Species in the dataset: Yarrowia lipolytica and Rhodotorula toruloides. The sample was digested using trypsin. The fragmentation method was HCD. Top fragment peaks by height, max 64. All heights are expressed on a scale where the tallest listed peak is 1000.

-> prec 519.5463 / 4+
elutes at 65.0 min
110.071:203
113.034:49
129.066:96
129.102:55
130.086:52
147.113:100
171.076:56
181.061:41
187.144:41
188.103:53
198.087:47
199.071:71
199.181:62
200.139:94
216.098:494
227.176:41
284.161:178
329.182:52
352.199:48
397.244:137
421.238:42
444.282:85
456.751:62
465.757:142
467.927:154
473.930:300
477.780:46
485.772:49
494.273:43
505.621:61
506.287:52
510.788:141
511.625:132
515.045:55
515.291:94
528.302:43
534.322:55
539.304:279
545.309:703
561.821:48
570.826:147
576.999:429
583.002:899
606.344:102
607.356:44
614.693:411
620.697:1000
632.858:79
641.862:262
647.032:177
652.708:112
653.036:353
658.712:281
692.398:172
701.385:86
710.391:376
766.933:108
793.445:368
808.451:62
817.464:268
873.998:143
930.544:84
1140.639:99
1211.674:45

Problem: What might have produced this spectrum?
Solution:
- TNILTLHAAPLHTFTPTVK (0.99)

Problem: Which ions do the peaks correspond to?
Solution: [(110.071, "imm H"), (129.102, "y1-H2O"), (130.086, "y1-NH3"), (147.113, "y1"), (188.103, "a2"), (198.087, "b2-H2O"), (199.071, "b2-NH3"), (199.181, "int. IL-CO"), (216.098, "b2"), (227.176, "int. IL"), (329.182, "b3"), (352.199, "int. TLH"), (444.282, "y4"), (456.751, "y8-H2O++"), (465.757, "y8++"), (473.930, "y13+++"), (511.625, "y14+++"), (515.045, "prec-H2O++++"), (515.291, "prec-NH3++++"), (528.302, "y5-NH3"), (545.309, "y15+++"), (561.821, "y10-H2O++"), (570.826, "y10++"), (583.002, "y16+++"), (606.344, "y11++"), (620.697, "y17+++"), (632.858, "b12-H2O++"), (641.862, "b12++"), (658.712, "y18+++"), (692.398, "y6"), (701.385, "y13-H2O++"), (710.391, "y13++"), (766.933, "y14++"), (808.451, "y15-H2O++"), (817.464, "y15++"), (873.998, "y16++"), (930.544, "y17++"), (1140.639, "y10"), (1211.674, "y11")]

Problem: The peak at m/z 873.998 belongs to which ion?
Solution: The ion y16++ gives the peak at m/z 873.998; it corresponds to the last 16 residues (LTLHAAPLHTFTPTVK), charge 2+.